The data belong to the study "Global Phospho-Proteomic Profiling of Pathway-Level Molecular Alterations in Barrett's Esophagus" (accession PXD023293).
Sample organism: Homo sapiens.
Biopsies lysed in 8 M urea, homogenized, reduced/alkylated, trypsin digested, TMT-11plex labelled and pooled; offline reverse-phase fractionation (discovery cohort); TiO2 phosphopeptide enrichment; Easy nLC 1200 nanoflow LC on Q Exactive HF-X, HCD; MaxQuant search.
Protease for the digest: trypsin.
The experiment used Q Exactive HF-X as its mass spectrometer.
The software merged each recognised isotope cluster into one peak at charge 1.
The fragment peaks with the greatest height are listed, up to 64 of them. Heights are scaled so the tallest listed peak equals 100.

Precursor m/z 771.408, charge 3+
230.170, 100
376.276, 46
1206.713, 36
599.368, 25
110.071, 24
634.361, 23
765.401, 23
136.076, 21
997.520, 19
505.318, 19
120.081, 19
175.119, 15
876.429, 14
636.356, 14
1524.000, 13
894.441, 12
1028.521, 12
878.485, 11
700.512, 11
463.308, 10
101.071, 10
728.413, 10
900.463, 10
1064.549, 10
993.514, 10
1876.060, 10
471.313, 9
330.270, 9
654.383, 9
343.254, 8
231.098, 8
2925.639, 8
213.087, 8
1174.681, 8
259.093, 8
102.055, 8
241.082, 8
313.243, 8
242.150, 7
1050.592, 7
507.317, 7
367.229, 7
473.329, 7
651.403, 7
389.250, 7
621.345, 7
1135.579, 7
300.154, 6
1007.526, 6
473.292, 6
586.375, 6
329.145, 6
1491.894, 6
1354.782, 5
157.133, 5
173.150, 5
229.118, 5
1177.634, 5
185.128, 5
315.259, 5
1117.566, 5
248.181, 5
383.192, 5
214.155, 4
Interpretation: EEYDK[+229.1629]IQIADLMEEK[+229.1629]
Confidence in the match: very high, 99%
Also possible: none in contention
Mods: a TMT 6/10/11-plex tag on K5 and a TMT 6/10/11-plex tag on K15
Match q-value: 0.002
Neutral mass: 2311.202 Da
Order taken from the database: Y3-K5
Annotation:
230.170, 100 "cleaved tag"
376.276, 46 "y1"
1206.713, 36 "unassigned"
599.368, 25 "unassigned"
110.071, 24 "unassigned"
634.361, 23 "y3"
765.401, 23 "y4"
136.076, 21 "immonium Y"
997.520, 19 "unassigned"
505.318, 19 "y2"
120.081, 19 "unassigned"
175.119, 15 "unassigned"
876.429, 14 "b5-H2O"
636.356, 14 "int(YDK[+229.1629])"
1524.000, 13 "unassigned"
894.441, 12 "b5"
1028.521, 12 "unassigned"
878.485, 11 "y5"
700.512, 11 "unassigned"
463.308, 10 "unassigned"
101.071, 10 "immonium Q"
728.413, 10 "unassigned"
900.463, 10 "unassigned"
1064.549, 10 "y7"
993.514, 10 "y6"
1876.060, 10 "unassigned"
471.313, 9 "unassigned"
330.270, 9 "unassigned"
654.383, 9 "unassigned"
343.254, 8 "unassigned"
231.098, 8 "a2"
2925.639, 8 "unassigned"
213.087, 8 "unassigned"
1174.681, 8 "unassigned"
259.093, 8 "b2"
102.055, 8 "a1"
241.082, 8 "b2-H2O"
313.243, 8 "unassigned"
242.150, 7 "unassigned"
1050.592, 7 "unassigned"
507.317, 7 "unassigned"
367.229, 7 "unassigned"
473.329, 7 "unassigned"
651.403, 7 "unassigned"
389.250, 7 "unassigned"
621.345, 7 "unassigned"
1135.579, 7 "b7"
300.154, 6 "int(IAD)"
1007.526, 6 "b6"
473.292, 6 "unassigned"
586.375, 6 "int(DK[+229.1629]I)"
329.145, 6 "unassigned"
1491.894, 6 "unassigned"
1354.782, 5 "unassigned"
157.133, 5 "unassigned"
173.150, 5 "unassigned"
229.118, 5 "unassigned"
1177.634, 5 "y8"
185.128, 5 "unassigned"
315.259, 5 "unassigned"
1117.566, 5 "b7-H2O"
248.181, 5 "unassigned"
383.192, 5 "unassigned"
214.155, 4 "unassigned"